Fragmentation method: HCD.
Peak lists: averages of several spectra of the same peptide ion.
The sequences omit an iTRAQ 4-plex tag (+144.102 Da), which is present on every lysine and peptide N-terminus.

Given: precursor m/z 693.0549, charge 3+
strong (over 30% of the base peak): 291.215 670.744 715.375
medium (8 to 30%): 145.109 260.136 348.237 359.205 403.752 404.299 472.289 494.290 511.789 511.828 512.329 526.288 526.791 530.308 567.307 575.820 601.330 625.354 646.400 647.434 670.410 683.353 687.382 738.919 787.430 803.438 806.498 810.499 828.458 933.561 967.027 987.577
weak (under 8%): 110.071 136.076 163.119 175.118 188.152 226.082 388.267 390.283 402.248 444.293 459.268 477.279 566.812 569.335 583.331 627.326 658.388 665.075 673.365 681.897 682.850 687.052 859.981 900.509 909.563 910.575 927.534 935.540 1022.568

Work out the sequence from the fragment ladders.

The precursor m/z of 693.0549 at charge 3+ translates to a neutral mass of 2076.143 Da.

Reading from the C-terminal end, the y series starts at water plus a proton (19.018):
y1 291.215: +272.197 = K(+144.10)
y2 348.237: +57.022 = G
y3 477.279: +129.042 = E
y5 806.498: +329.219 = a gap (could be G + K(+144.10), in either order)
y6 935.540: +129.042 = E
y7 1022.568: +87.028 = S
Remaining mass between the last y ion and MH+: 1054.58 = an unresolved gap

With a proton (1.007) as the starting point, the b ladder from the N-terminus reads:
b1 260.136: +259.129 = D with the terminal +144.10
b2 359.205: +99.069 = V
b3 472.289: +113.084 = L/I
b4 601.330: +129.041 = E
b5 715.375: +114.045 = N
b6 828.458: +113.083 = L/I
b7 927.534: +99.076 = V

Between the cleavages of b 927.534 and y 1022.568, by the precursor mass: 128.06 = Q

These singly charged ions give only part of the sequence: DVLENLVQSE[gap 329.219]EGK. L is written for L/I.

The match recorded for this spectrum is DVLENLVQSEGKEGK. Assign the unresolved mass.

GK[+144.1021] accounts for the 329.219 gap (calc. 329.218).
The peptide's calculated mass is 2076.143 Da.

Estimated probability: 0.99
Ion assignments: [(291.215, "y1"), (348.237, "y2"), (477.279, "y3"), (806.498, "y5"), (403.752, "y5^2"), (935.540, "y6"), (1022.568, "y7"), (511.789, "y7^2"), (575.820, "y8^2"), (625.354, "y9^2"), (681.897, "y10^2"), (738.919, "y11^2"), (803.438, "y12^2"), (859.981, "y13^2"), (260.136, "b1"), (359.205, "b2"), (472.289, "b3"), (601.330, "b4"), (715.375, "b5"), (828.458, "b6"), (927.534, "b7"), (459.268, "y3-H2O"), (566.812, "y8-H2O^2"), (567.307, "y8-NH3^2"), (900.509, "y14-H2O^2"), (444.293, "a3"), (687.052, "prec-H2O^3"), (687.382, "prec-NH3^3"), (402.248, "internal KE"), (145.109, "cleaved tag")]